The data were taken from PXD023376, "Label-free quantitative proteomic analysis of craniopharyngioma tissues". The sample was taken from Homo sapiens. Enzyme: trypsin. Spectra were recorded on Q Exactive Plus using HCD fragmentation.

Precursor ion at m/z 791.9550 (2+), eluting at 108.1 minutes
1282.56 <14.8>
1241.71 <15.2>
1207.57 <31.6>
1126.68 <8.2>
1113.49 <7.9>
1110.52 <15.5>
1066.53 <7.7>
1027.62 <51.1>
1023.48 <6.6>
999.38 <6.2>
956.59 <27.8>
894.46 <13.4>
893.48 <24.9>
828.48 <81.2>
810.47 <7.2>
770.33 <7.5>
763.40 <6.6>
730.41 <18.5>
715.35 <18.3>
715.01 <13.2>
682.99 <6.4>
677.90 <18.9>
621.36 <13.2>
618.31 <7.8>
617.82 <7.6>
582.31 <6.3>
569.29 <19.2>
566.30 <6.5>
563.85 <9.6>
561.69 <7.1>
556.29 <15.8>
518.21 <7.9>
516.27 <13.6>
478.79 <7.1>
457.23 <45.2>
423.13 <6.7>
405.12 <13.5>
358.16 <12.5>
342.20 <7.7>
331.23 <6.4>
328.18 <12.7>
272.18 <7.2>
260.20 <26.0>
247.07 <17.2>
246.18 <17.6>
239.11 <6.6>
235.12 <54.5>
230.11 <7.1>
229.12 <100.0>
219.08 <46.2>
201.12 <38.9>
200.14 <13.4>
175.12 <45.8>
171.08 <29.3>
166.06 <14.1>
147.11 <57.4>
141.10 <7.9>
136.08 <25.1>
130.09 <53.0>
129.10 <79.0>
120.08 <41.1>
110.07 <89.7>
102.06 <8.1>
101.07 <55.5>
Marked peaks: 229.12 is b2; 828.48 is y8; 129.10 is y1-H2O; 147.11 is y1; 130.09 is y1-NH3; 1027.62 is y10; 457.23 is b4; 201.12 is a2; 260.20 is y2; 569.29 is PDLTAA internal; 677.90 is y13++; 556.29 is b5; 1241.71 is y12; 200.14 is AK internal; 621.36 is y12++; 328.18 is LDV internal; 358.16 is ELD internal; 563.85 is y11++; 1126.68 is y11; 102.06 is imm E; 342.20 is b3; 810.47 is y8-H2O; 478.79 is y9++; 331.23 is y3; 582.31 is b11-H2O++
Candidate peptides:
1. VELDVAKPDLTAALK (very strong)
PTMs: none; Formula: C71H123N17O23; Monoisotopic mass: 1581.8978 Da; Precursor error: -1.5 ppm; Matched intensity: 48%; Bonds covered: 9 of 14; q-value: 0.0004; Protein's organism: Homo sapiens; Measured neutral mass: 1581.895 Da; Order taken from the database: V1-E2, P8-A12